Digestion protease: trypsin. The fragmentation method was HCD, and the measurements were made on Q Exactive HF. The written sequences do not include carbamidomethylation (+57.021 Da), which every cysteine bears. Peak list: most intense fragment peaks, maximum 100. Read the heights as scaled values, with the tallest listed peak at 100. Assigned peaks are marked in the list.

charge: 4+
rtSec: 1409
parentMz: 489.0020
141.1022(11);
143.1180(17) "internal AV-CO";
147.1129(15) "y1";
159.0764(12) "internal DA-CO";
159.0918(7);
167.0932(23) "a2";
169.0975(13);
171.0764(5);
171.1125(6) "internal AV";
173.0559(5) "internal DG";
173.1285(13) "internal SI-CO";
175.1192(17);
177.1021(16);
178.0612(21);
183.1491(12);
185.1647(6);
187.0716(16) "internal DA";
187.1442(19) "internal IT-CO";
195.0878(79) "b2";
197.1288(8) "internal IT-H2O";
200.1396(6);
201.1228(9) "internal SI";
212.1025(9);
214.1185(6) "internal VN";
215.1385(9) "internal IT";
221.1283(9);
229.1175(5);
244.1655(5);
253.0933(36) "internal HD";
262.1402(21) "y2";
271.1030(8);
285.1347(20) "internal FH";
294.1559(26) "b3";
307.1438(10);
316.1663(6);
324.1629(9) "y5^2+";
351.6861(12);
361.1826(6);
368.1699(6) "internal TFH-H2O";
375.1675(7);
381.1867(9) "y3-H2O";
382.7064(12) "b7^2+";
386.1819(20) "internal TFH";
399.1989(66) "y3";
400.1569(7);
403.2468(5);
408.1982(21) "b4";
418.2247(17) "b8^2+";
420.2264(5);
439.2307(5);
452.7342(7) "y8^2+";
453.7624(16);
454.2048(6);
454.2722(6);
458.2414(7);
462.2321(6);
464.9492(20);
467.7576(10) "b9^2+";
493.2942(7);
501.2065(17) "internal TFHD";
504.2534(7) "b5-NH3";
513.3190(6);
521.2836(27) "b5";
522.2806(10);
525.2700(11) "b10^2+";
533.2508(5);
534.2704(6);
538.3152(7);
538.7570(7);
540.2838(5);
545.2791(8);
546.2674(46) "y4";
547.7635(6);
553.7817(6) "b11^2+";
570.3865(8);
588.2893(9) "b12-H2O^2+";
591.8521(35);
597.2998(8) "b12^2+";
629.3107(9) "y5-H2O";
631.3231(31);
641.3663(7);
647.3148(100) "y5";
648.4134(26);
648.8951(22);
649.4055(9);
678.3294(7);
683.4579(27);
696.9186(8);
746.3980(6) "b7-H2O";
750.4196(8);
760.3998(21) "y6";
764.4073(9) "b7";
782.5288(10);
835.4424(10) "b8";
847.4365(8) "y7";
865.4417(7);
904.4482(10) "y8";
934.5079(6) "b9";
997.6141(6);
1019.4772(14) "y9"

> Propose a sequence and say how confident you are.
GHVNLKDAVDGSITFHDK (99%)

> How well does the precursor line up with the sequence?
Compared with the calculated m/z (489.0011), the error amounts to +1.9 ppm.

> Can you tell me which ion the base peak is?
Peak m/z 647.3148 -> y5: the last 5 residues (TFHDK), charge 1+.

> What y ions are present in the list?
y1, y2, y3, y4, y5, y6, y7, y8 and y9.

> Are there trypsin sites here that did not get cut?
1 (after K6).